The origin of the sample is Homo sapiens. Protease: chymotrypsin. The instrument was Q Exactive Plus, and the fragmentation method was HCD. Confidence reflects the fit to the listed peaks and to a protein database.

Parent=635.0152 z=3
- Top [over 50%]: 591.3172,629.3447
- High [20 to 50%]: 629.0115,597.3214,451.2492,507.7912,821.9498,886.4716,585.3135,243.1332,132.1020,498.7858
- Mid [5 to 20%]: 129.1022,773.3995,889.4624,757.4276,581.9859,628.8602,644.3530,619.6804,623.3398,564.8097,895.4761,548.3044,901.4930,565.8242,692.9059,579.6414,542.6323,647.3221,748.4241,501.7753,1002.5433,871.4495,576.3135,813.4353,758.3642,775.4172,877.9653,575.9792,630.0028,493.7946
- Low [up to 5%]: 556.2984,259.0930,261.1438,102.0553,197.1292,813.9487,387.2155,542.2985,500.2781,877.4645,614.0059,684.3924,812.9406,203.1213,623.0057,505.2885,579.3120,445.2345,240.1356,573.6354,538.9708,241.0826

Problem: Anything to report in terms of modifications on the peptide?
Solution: No, nothing to report.

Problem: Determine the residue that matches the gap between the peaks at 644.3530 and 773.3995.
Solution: Taking the difference yields 129.0465, in agreement with glutamate (E), residue mass 129.0426.

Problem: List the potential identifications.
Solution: VMRKEEKLNKKEEEL
Probability correct: 99%

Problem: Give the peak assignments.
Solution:
ion	m/z
imm(E)	102.06
y1	132.10
a2	203.12
EE-H2O internal	241.08
y2-H2O	243.13
EE internal	259.09
y2	261.14
b3	387.22
y7++	445.23
b7++	451.25
b8-H2O++	498.79
NKKE internal	500.28
y8++	501.78
b8++	507.79
b9-NH3++	556.30
b9++	564.81
y9++	565.82
b10++	628.86
parent-H2O+++	629.01
parent-NH3+++	629.34
b5	644.35
y5	647.32
b11-NH3++	684.39
b11++	692.91
b12-H2O++	748.42
b12++	757.43
b6	773.40
y6	775.42
b13-H2O++	812.94
b13-NH3++	813.44
b13++	821.95
y7-H2O	871.45
b14-H2O++	877.46
b14-NH3++	877.97
b14++	886.47
y7	889.46
b7	901.49
y8	1002.54

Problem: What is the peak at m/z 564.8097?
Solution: At m/z 564.8097 the ion is b9++, which denotes the first 9 residues (VMRKEEKLN), charge 2+.

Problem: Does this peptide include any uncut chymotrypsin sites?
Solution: n = 1; after L8.

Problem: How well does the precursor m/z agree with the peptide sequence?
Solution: Calc. m/z 635.0154, error -0.4 ppm.